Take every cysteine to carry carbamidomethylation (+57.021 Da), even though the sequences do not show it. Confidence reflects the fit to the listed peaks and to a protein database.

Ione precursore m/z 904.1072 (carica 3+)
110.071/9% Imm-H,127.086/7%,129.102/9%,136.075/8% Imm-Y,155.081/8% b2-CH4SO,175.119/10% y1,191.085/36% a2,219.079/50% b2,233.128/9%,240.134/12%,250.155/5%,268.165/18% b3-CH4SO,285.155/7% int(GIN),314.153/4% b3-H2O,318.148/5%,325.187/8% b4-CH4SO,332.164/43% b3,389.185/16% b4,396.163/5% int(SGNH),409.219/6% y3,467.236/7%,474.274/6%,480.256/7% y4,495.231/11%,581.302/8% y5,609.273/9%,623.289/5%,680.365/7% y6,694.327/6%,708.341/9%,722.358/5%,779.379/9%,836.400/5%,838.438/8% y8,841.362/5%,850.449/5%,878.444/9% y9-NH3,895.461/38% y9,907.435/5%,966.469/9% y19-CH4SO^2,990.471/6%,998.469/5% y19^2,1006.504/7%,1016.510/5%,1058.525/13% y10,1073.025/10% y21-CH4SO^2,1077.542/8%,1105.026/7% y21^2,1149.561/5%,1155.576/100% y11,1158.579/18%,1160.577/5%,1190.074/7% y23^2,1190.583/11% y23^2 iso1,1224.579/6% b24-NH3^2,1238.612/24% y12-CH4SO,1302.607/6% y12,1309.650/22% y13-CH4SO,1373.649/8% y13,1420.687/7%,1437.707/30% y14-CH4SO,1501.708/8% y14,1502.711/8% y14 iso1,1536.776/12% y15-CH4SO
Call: M[+15.9949]ALGINVSGNHVQAM[+15.9949]PYGGTVTAYAR
Match confidence: 99%
Modifications: oxidation on M1 and oxidation on M15; Theoretical neutral mass: 2709.3003 Da; Precursor error: -0.2 ppm; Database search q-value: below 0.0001; Stretches of unproven order: M1-A2, N6-V7, S8-V12, G19-T20, Y24-A25

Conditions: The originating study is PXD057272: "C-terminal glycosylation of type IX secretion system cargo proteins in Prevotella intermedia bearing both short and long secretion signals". The sample was sourced from Prevotella intermedia ATCC 25611 = DSM 20706. Conditions of this sample: strain: ATCC 25611; medium: brain-heart infusion and tryptic soy broth with hemin, vitamin K and cysteine; time: 24 h growth. enzyme=trypsin. The data come from Orbitrap Fusion Lumos.